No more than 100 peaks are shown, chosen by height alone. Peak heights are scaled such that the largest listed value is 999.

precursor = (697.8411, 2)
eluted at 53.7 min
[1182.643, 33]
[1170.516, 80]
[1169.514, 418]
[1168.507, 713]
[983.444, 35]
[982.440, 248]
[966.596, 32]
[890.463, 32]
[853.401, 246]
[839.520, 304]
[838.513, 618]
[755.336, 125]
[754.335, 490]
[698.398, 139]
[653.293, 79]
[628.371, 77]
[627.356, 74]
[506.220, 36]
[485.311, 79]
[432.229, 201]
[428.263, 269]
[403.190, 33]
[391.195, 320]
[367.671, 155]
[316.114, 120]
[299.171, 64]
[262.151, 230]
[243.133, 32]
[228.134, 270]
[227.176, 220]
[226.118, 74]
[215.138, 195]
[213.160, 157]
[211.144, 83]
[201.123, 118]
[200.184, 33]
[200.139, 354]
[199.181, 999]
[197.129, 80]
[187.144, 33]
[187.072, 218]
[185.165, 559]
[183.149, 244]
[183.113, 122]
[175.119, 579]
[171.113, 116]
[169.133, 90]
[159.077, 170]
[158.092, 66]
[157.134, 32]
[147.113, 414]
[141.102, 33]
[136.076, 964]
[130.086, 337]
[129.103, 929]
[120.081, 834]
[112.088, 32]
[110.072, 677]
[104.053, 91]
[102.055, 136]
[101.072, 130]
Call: LLGEEVTFDESR
Probability correct: 99%
Modifications: none
Calculated monoisotopic mass: 1393.6725 Da
Intensity explained: 41%
Backbone bonds with an ion: 9 of 11
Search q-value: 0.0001
Measured neutral mass: 1393.668 Da
Labelled peaks:
- a2, 199.18
- F immonium, 120.08
- y10, 1168.51
- y1, 175.12
- y6, 754.34
- y10+i, 1169.51
- y3, 391.20
- y8, 982.44
- y7, 853.40
- y2, 262.15
- b2, 227.18
- E immonium, 102.06
- y6+i, 755.34
- internal GEE, 316.11
- y10+2i, 1170.52
- y5, 653.29
- y1-NH3, 158.09
- y4, 506.22
- y8+i, 983.44
- a2+i, 200.18
- R-NH3 immonium, 112.09

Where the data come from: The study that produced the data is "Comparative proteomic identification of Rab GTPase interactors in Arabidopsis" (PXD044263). The sample was sourced from Arabidopsis thaliana. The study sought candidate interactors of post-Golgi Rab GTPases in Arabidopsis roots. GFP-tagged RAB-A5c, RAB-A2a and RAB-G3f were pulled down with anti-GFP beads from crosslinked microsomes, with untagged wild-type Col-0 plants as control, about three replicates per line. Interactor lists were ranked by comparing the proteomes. Sample conditions: strain: Col-0; material: roots; treatment: naphthyl acetic acid; dose: 5 µM; time: 3 days after treatment (17 days growth); medium: 0.3x Murashige and Skoog, 1% sucrose, liquid; extract: anti-GFP co-immunoprecipitation of crosslinked microsomes. Digest: trypsin. Instrument of acquisition: Q Exactive.